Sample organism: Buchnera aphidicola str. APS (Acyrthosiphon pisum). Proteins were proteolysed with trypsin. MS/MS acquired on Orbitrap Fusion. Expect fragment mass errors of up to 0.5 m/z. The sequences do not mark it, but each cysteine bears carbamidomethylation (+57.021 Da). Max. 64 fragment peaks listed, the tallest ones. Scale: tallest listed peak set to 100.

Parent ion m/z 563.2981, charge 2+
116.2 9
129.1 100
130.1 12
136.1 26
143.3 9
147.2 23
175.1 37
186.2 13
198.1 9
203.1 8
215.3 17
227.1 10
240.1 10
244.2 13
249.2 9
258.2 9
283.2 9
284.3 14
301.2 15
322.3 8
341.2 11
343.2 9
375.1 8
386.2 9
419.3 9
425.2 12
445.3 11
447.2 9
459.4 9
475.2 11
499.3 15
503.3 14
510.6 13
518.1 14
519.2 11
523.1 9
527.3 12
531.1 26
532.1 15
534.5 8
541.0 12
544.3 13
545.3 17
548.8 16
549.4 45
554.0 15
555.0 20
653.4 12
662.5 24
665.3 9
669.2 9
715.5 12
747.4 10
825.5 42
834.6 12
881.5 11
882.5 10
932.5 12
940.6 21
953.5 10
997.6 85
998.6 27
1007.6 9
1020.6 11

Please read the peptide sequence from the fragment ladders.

Neutral mass 1124.582 Da (precursor m/z 563.2981, 2+).

y series, C-terminal residue first, counted from water plus a proton (19.018):
y1 175.1: +156.1 = R
y? 549.4: +374.3 = a gap that this step does not resolve
y? 662.5: +113.1 = L/I
y? 825.5: +163.0 = Y
y? 940.6: +115.1 = D
y? 997.6: +57.0 = G
Difference between MH+ and the last y ion: 128.0 = K/Q

b series from the N-terminal end, starting value H+ (1.007):
b2 186.2: +185.2 = a gap that could be A + N, or G + K/Q
b3 301.2: +115.0 = D

These steps get as far as (K/Q)GDYL<gap 374.3>R, leaving the gaps open. Mass does not tell L from I, so L stands for either.

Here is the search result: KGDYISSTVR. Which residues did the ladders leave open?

The gap of 374.3 is SSTV, calculated 374.180.
Whole peptide: calculated 1124.583 Da, measured 1124.582.

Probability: 99%
Ion assignments: 136.1 = imm Y | 175.1 = y1+ | 186.2 = b2+ | 283.2 = b3-H2O+ | 284.3 = b3-NH3+ | 301.2 = b3+ | 445.3 = y4-NH3+ | 447.2 = b4-NH3+ | 499.3 = y9++ | 549.4 = y5+ | 662.5 = y6+ | 825.5 = y7+ | 834.6 = b8-H2O+ | 940.6 = y8+ | 997.6 = y9+ | 998.6 = y9+ isotope